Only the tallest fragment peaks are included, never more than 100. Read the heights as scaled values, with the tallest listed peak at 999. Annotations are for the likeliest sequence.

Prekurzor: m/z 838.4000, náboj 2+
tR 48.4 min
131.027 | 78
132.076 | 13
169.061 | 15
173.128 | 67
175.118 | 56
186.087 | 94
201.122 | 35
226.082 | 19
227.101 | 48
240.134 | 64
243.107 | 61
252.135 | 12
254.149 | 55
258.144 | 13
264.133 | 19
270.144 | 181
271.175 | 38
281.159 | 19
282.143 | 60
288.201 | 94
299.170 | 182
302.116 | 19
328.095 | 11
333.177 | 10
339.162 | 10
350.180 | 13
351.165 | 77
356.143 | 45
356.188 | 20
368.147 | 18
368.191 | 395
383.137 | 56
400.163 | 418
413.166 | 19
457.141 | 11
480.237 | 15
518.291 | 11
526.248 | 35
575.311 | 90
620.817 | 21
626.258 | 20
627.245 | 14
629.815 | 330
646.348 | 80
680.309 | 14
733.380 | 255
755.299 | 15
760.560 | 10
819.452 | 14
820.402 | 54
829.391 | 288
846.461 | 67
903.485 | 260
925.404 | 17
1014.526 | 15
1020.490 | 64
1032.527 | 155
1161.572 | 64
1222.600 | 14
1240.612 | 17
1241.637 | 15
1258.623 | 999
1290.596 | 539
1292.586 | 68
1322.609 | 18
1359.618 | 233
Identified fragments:
y12 1258.623
b4-H2O 400.163
y12²⁺ 629.815
precursor-H2O²⁺ 829.391
y9 903.485
y7 733.380
y10 1032.527
y2 288.201
y5 575.311
y6 646.348
y8 846.461
int SI-CO 173.128
y11 1161.572
b3-H2O 240.134
y1 175.118
int PE 227.101
int PEE 356.143
y2-NH3 271.175
int SI 201.122
int PEEGI 526.248
b6-H2O 626.258
int PEEG 413.166
y12-H2O 1240.612
b9-H2O 925.404
y10-H2O 1014.526
b7-H2O 755.299
b3 258.144
y4 518.291
Putative peptide: GSIC(+57.02)PEEGISAGTELR 0.99
Mods: carbamidomethylation on C4; Formula: C68H114N20O27S; Intensity explained: 59%; From protein: Matrilin-4 (MATN4, O95460); Position in protein: 563-578

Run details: Organism: Homo sapiens. Protein digestion was performed with trypsin. Fragmentation | HCD.